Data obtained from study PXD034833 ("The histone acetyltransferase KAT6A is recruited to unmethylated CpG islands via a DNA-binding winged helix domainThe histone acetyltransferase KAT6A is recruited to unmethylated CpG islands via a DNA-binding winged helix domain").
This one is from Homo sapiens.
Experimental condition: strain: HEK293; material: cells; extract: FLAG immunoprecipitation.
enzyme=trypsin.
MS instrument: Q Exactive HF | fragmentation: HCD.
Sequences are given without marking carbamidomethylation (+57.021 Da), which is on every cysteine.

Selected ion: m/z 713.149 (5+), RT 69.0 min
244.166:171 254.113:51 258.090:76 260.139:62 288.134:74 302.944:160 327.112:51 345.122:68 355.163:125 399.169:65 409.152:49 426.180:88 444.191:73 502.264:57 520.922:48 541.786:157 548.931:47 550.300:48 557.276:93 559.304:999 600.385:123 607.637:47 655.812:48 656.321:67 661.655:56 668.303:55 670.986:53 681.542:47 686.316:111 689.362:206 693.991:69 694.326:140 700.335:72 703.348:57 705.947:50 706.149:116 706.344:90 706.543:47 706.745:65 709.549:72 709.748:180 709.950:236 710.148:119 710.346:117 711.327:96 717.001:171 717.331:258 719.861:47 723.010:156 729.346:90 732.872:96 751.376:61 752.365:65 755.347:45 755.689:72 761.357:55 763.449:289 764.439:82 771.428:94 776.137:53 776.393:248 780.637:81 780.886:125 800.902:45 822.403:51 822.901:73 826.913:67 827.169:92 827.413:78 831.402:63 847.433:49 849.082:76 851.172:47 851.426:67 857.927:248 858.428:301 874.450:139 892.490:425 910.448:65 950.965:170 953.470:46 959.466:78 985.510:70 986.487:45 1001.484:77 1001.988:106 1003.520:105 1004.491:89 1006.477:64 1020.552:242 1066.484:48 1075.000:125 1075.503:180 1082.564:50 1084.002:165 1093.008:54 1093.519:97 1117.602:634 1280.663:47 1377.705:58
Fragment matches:
y_2: 244.166
b_2: 258.090
int. TW-CO: 260.139
int. TW: 288.134
b_3-H2O: 327.112
b_3: 345.122
int. PQE: 355.163
b_4-H2O: 426.180
b_4: 444.191
y_8-NH3 2+: 502.264
b_13 3+: 520.922
y_9-H2O 2+: 550.300
b_5: 557.276
y_9 2+: 559.304
y_5: 600.385
b_11 2+: 655.812
b_6-H2O: 668.303
b_16 3+: 670.986
b_6: 686.316
y_11 2+: 689.362
b_12-H2O 2+: 703.348
prec-H2O 5+: 709.549
prec-NH3 5+: 709.748
prec-NH3 5+ M+1: 709.950
prec-NH3 5+ M+2: 710.148
prec-NH3 5+ M+3: 710.346
y_12 2+: 732.872
y_18 3+: 751.376
b_19 3+: 761.357
y_6: 763.449
y_13 2+: 776.393
b_13 2+: 780.886
b_14-H2O 2+: 822.403
b_14-H2O 2+ M+1: 822.901
b_14 2+: 831.402
y_14 2+: 857.927
y_14 2+ M+1: 858.428
y_7: 892.490
y_22 3+: 910.448
y_15 2+: 950.965
y_23 3+: 959.466
y_16 2+: 1001.484
y_16 2+ M+1: 1001.988
y_8-NH3: 1003.520
y_8: 1020.552
b_18-H2O 2+: 1084.002
b_18 2+: 1093.008
b_18 2+ M+1: 1093.519
y_9: 1117.602
y_10: 1280.663
y_11: 1377.705
Assignment: CPSVIEFGKYEIHTWYSSPYPQEYSRLPK (prob. 99%)
Modified residues: only the fixed ones; Monoisotopic mass: 3560.7075 Da; Backbone bonds with an ion: 20 of 28; Protein: Histone acetyltransferase KAT6A (KAT6A, Q92794); Location: 508-536; Taxon: Homo sapiens; Order taken from the database: C1-P2, G8-E11, I12-H13, S25-L27, P28-K29